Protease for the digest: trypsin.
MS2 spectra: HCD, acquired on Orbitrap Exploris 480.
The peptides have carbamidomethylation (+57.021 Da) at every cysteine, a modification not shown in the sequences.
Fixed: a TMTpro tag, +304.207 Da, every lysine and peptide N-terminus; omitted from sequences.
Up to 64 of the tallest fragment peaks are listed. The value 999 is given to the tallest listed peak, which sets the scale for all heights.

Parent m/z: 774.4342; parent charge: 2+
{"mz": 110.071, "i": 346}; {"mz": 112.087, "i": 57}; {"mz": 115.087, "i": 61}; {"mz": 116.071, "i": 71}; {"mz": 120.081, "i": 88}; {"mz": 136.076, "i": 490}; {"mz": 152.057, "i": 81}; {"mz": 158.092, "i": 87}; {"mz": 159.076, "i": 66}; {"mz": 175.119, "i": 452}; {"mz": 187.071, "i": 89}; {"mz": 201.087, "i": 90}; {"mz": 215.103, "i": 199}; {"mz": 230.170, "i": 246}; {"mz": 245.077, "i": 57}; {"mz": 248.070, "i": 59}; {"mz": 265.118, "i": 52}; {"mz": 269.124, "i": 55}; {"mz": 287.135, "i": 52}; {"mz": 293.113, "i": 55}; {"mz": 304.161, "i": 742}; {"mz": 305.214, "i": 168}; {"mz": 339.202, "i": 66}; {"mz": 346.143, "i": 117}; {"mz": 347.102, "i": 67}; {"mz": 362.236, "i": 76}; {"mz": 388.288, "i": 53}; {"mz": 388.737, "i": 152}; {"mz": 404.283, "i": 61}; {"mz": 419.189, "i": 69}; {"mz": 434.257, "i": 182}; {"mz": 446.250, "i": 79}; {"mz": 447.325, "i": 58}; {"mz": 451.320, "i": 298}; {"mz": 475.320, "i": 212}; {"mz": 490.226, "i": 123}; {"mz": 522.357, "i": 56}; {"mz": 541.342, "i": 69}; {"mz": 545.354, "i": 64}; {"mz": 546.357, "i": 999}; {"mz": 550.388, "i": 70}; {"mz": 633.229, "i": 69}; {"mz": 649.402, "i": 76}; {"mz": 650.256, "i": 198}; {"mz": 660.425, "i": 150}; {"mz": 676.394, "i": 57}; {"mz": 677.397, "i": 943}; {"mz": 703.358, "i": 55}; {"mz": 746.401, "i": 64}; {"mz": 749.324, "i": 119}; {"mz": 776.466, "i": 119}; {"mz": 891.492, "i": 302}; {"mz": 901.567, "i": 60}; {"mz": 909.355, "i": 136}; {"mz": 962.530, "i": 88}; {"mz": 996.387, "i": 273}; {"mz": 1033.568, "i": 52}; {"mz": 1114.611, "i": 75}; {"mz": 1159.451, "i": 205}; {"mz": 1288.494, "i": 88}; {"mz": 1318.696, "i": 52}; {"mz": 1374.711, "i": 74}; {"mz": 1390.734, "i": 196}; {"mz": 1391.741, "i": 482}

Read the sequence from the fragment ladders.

Precursor record: m/z 774.4342 | charge 2+ | neutral mass 1546.854 Da.

For the y series, read from the C-terminus and start from water plus a proton (19.018):
y1 175.119: +156.101 = R
y2 304.161: +129.042 = E
y3 419.189: +115.028 = D
y? 1114.611: +695.422 = a stretch of undetermined residues
Step from the last y ion to MH+: 433.25 = E with the terminal +304.21

The b series goes from the N-terminus, and its starting value is a proton (1.007):
b1 434.257: +433.250 = E with the terminal +304.21
b3 660.425: +226.168 = a mass that would fit L/I + L/I
b5 901.567: +241.142 = tentatively L/I + Q, order unknown

Joining the ladders at b 901.567 and y 419.189: 228.11 = tentatively D + L/I, or E + V, or M + P, order unknown

Putting the steps together: E<gap 226.168><gap 241.142><gap 228.11>DER. This is not a full sequence.

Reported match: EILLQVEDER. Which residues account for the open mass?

- IL: calculated 226.168, observed 226.168
- LQ: calculated 241.143, observed 241.142
- VE: calculated 228.111, observed 228.11
The peptide's calculated mass is 1546.853 Da.

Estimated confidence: 0.99
Assignments: 304.16 y2 | 175.12 y1 | 434.26 b1 | 305.21 tag ion | 660.43 b3 | 158.09 y1-NH3 | 1114.61 y9 | 419.19 y3 | 901.57 b5 | 112.09 imm(R-NH3) | 287.14 y2-NH3
Likely interfering peptide: GLAMVDAAEYSCVCGEER (3+, m/z 774.36): 475.32 b2 | 490.23 y4 | 546.36 b3 | 650.26 y5 | 677.40 b4 | 749.32 y6 | 776.47 b5 | 891.49 b6 | 909.36 y7 | 962.53 b7 | 996.39 y8 | 1033.57 b8 | 1159.45 y9 | 1288.49 y10